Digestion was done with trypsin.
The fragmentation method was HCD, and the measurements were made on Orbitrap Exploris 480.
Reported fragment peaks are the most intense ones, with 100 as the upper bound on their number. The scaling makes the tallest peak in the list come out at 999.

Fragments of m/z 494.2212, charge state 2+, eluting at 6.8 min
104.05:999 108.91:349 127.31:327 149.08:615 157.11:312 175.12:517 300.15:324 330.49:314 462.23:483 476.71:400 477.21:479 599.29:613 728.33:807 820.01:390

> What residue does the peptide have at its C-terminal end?
Arginine [R].

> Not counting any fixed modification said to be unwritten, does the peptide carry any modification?
No, none.

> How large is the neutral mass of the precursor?
The value is 986.428 Da, the product of (m/z − 1.00728) and 2.

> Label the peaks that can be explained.
104.05  M immonium
157.11  y1-H2O
175.12  y1
300.15  y5^2
462.23  y4
599.29  y5
728.33  y6

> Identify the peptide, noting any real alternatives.
MQEHATDR, 0.99

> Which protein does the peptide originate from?
LAO/AO transport system kinase (SAMN02745219_00705, A0A1M6CJP0, Desulfofundulus thermosubterraneus), residues 98 to 105.

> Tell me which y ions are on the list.
y1, y4, y5 and y6.

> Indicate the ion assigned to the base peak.
m/z 104.05 = M immonium; the immonium ion of methionine.

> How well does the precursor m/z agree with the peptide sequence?
The computed m/z is 494.2193; the error is therefore +3.9 ppm.